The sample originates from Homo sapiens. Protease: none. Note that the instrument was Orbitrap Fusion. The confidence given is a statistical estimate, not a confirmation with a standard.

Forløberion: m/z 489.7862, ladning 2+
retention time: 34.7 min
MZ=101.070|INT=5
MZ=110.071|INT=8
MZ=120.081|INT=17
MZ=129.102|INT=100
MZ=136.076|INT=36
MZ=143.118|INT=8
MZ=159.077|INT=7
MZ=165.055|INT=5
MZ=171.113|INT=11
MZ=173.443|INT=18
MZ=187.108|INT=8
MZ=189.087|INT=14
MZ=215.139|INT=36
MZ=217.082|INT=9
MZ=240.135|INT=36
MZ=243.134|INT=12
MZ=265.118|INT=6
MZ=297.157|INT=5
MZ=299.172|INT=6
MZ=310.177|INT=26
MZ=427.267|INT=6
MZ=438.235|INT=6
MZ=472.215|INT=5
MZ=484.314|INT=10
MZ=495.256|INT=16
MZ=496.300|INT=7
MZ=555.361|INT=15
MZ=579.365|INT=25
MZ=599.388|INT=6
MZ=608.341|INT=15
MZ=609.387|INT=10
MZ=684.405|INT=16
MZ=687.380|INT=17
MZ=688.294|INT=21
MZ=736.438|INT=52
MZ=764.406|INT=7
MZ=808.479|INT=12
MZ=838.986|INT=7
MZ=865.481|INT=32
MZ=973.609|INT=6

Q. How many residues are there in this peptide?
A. Length: 8 residues.

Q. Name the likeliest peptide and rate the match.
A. IEKLGQKY
Match confidence: very strong

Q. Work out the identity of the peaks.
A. y2 (310.177), y3 (438.235), y4 (495.256), y5 (608.341), y6 (736.438), y7 (865.481), b2 (243.134), b4 (484.314), a2 (215.139), int LGQ (299.172), int KLGQ (427.267), immonium Q (101.070), immonium Y (136.076)